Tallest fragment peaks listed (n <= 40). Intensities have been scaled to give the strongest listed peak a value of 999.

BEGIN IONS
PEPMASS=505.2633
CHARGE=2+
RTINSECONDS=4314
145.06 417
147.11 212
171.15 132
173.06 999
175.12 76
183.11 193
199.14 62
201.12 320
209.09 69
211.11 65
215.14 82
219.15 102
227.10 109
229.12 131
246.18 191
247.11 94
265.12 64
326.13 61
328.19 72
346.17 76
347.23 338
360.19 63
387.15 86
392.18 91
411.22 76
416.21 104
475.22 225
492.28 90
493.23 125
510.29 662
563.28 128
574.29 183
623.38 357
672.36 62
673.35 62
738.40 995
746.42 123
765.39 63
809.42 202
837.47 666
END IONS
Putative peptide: [Carbamyl]-EVDIYTVK
ID confidence: 99%
PTMs: carbamylation on the N-terminus | Elemental formula: C45H72N10O16 | Calculated mass: 1008.5128 Da | Mass error: -0.7 ppm | Share of listed intensity explained: 74% | Bond coverage: 7 of 7 | Neutral mass: 1008.512 Da | Stretches of unproven order: none
Identified fragments: a1 145.06, y1 147.11, b1 173.06, int. TV-18 183.11, int. TV 201.12, int. DI 229.12, y2 246.18, int. YT-18 247.11, int. YT 265.12, int. VDI 328.19, y3 347.23, b3 387.15, int. DIY 392.18, y4-18 492.28, int. DIYT 493.23, y4 510.29, y5 623.38, y6 738.40, y7 837.47

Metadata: The sample is from Homo sapiens. Sample details: strain: NB4; material: cells; medium: RPMI-1640; method: label-free nanoLC-MS/MS, Q Exactive, Top10 HCD. The enzyme used for digestion was trypsin. MS/MS fragmentation: HCD.